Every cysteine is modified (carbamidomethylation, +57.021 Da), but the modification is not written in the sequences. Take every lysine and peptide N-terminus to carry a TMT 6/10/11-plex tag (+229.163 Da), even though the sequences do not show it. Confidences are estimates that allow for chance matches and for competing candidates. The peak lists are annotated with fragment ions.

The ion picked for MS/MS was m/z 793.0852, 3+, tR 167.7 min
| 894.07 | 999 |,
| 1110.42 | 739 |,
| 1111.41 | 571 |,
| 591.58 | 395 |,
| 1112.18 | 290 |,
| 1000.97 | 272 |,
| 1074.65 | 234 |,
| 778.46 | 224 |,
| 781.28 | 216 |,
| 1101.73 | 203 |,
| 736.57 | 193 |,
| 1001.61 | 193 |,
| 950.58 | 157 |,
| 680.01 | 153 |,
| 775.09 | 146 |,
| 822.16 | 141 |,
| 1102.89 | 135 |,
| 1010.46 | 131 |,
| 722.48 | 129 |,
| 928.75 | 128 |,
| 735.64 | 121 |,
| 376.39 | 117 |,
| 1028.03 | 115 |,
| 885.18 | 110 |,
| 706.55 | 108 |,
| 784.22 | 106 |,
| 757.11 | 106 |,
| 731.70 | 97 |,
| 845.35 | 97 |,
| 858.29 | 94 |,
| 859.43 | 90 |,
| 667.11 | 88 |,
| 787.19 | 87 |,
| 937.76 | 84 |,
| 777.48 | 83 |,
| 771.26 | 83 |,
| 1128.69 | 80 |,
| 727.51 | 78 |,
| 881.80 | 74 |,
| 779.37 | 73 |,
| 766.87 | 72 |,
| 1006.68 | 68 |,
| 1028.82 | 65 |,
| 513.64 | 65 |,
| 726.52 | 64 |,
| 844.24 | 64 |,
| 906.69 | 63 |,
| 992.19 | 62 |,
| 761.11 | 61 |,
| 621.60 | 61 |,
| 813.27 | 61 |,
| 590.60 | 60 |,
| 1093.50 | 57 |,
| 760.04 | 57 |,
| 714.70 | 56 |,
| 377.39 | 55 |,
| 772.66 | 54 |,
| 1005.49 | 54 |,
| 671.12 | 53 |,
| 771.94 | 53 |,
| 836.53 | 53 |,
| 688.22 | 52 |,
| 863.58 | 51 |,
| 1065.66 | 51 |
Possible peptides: unknown

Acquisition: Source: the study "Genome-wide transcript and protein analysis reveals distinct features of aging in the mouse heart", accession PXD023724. Sample origin: Mus musculus. Recorded for this sample: strain: Diversity Outbred; material: heart; mixed in run: 10 mice of ages 6, 12 and 18 months, both sexes. For digestion, trypsin was used. Spectra were acquired by CID fragmentation; the instrument was Orbitrap Fusion. Low-resolution MS/MS; allow 0.5 m/z on fragment masses.